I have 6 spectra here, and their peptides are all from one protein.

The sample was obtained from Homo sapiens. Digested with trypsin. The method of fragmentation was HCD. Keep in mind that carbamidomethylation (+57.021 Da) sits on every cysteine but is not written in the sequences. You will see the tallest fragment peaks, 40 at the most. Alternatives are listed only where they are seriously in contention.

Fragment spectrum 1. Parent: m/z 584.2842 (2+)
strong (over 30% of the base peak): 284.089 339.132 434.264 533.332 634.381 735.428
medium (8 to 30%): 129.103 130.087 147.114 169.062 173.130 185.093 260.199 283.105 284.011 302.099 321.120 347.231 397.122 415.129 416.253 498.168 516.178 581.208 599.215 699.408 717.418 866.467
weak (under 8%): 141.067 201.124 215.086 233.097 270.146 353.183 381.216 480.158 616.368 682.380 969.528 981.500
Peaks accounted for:
- y1-H2O, 129.10
- y1-NH3, 130.09
- y1, 147.11
- b2-H2O, 169.06
- internal TV-CO, 173.13
- internal TV, 201.12
- internal MT-H2O, 215.09
- internal MT, 233.10
- y2, 260.20
- b3-H2O, 284.09
- b3, 302.10
- y3, 347.23
- b4-H2O, 415.13
- y4-H2O, 416.25
- y4, 434.26
- b5-H2O, 516.18
- y5, 533.33
- y6-H2O, 616.37
- y6, 634.38
- y7-H2O, 717.42
- y7, 735.43
- y8, 866.47
- y9, 981.50
Suggested sequence: EGN(deam)MTTVSSLK (99%)

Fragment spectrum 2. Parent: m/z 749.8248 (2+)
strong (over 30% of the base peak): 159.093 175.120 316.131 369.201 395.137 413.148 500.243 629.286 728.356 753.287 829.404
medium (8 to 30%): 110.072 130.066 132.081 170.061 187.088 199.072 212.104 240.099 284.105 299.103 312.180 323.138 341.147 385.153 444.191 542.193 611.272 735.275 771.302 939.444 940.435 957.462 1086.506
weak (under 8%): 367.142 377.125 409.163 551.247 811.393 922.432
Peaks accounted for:
- Imm-H, 110.07
- Imm-W, 159.09
- y1, 175.12
- a2, 199.07
- y2, 312.18
- internal WE, 316.13
- y3, 369.20
- a3, 385.15
- b3-H2O, 395.14
- b3, 413.15
- internal WEQ, 444.19
- y4, 500.24
- b4, 542.19
- y5-H2O, 611.27
- y5, 629.29
- y6, 728.36
- b6-H2O, 753.29
- b6, 771.30
- y7-H2O, 811.39
- y7, 829.40
- y8-H2O, 939.44
- y8-NH3, 940.44
- y8, 957.46
- y9, 1086.51
Suggested sequence: (pyro)-QDWEQTVEMGHR (99%)

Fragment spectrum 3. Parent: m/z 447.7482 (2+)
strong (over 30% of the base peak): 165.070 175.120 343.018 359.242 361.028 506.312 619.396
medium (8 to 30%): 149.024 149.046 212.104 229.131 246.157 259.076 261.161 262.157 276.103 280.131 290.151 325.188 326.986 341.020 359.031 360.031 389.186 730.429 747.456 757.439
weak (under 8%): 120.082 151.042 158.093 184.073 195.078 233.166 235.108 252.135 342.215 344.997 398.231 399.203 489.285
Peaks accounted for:
- Imm-F, 120.08
- y1-NH3, 158.09
- y1, 175.12
- b2-CH4SO, 212.10
- y2-NH3, 229.13
- internal LF-CO, 233.17
- y2, 246.16
- b2-NH3, 259.08
- internal LF, 261.16
- b2, 276.10
- b3-CH4SO, 325.19
- y3-NH3, 342.22
- y3, 359.24
- b3, 389.19
- y4-NH3, 489.29
- y4, 506.31
- y5, 619.40
- y6-NH3, 730.43
- y6, 747.46
Suggested sequence: M(ox)QLFLAR (99%)

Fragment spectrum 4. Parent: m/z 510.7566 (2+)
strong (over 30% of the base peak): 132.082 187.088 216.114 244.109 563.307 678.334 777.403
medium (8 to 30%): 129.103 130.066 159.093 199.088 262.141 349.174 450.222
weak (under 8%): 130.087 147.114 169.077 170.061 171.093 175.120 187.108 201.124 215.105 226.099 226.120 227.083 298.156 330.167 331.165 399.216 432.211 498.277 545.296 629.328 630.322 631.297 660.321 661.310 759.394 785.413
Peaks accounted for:
- y1-H2O, 129.10
- y1-NH3, 130.09
- y1, 147.11
- Imm-W, 159.09
- internal VD-CO, 187.11
- internal VD, 215.11
- a2, 216.11
- b2-H2O, 226.10
- b2, 244.11
- y2, 262.14
- internal DLT, 330.17
- y3-H2O, 331.17
- y3, 349.17
- y4-H2O, 432.21
- y4, 450.22
- y5-H2O, 545.30
- y5, 563.31
- y6-H2O, 660.32
- y6-NH3, 661.31
- y6, 678.33
- y7-H2O, 759.39
- y7, 777.40
Suggested sequence: GWVDLTSDK (99%)

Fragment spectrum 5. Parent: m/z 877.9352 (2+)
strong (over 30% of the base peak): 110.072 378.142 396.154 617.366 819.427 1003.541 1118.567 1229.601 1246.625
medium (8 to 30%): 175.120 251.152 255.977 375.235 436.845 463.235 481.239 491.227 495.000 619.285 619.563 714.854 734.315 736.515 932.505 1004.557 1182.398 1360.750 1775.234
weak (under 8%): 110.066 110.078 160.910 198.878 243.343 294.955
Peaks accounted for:
- Imm-H, 110.07
- y1, 175.12
- internal HI, 251.15
- y3, 375.24
- b3-H2O, 378.14
- b3, 396.15
- b4-H2O, 491.23
- y5, 617.37
- b5-H2O, 619.29
- b6-H2O, 734.32
- y7, 819.43
- y8, 932.51
- y9, 1003.54
- y10, 1118.57
- y11-NH3, 1229.60
- y11, 1246.63
Suggested sequence: EEHIQDAISDLESIR (99%)

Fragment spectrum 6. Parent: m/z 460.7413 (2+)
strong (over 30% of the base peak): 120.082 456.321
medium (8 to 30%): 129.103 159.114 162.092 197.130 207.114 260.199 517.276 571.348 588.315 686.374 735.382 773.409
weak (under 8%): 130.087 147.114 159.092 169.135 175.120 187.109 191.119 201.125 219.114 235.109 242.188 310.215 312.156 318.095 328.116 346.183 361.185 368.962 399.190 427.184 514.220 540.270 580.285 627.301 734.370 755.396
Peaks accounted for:
- Imm-F, 120.08
- y1-H2O, 129.10
- y1-NH3, 130.09
- y1, 147.11
- internal PV-CO, 169.14
- internal PV, 197.13
- a2, 207.11
- b2, 235.11
- y2-H2O, 242.19
- y2, 260.20
- internal PVL, 310.22
- internal DPV, 312.16
- internal SN(deam)D, 318.10
- internal N(deam)DP, 328.12
- internal N(deam)DPV, 427.18
- y4, 456.32
- y5, 571.35
- y6, 686.37
- y7-H2O, 755.40
- y7, 773.41
Suggested sequence: FSN(deam)DPVLK (99%)

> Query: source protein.
Tetratricopeptide repeat protein 21A (TTC21A, Q8NDW8).

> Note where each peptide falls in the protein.
FSNDPVLK (35-42), EEHIQDAISDLESIR (52-66), GWVDLTSDK (151-159), MQLFLAR (221-227), QDWEQTVEMGHR (228-239), EGNMTTVSSLK (262-272).

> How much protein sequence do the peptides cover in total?
Coverage: 62 of 1320 residues, 5%.